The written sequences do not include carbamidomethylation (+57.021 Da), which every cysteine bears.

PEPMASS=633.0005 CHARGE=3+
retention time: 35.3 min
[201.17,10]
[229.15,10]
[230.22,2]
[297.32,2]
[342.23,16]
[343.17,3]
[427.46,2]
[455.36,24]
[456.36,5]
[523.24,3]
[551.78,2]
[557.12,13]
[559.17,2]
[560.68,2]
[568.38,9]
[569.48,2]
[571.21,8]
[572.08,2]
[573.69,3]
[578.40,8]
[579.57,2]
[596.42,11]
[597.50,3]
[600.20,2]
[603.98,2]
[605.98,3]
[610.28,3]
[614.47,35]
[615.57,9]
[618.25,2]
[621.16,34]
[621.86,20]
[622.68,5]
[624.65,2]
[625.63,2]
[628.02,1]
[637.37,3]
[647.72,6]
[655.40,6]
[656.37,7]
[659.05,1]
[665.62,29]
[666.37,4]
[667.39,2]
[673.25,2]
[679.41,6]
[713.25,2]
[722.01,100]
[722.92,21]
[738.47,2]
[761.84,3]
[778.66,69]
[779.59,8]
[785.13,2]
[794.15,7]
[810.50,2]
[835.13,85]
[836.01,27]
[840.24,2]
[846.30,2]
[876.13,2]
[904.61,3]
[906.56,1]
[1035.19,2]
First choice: DILIISTPHDLPMFER
Estimated probability: 0.99
Molecular formula: C86H137N21O25S
Precursor error: -1.0 ppm
Intensity explained: 64%
From protein: Glucose-1-phosphate thymidylyltransferase (rfbA, A0AAC9QTH1)
Residues: 48-63
Protein's organism: Eubacterium limosum
Neutral mass: 1895.980 Da
Stretches of unproven order: D1-I2, H9-L11, P12-R16
Peaks accounted for: y12^2 at 722.01 | y14^2 at 835.13 | y13^2 at 778.66 | y11^2 at 665.62 | b4 at 455.36 | y10^2 at 621.86 | b3 at 342.23 | y14^3 at 557.12 | b2 at 229.15 | a2 at 201.17 | b5 at 568.38 | y9^2 at 571.21 | y11-H2O^2 at 656.37 | y5 at 679.41 | b6 at 655.40 | b4 iso1 at 456.36 | b6-H2O at 637.37 | y8^2 at 523.24 | b7-H2O at 738.47 | b5 iso1 at 569.48

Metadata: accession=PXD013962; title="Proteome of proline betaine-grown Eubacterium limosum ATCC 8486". Organism(s): Eubacterium limosum. Digestion of the proteins employed trypsin. Recorded on Orbitrap Fusion. Fragment tolerance: 0.5 m/z.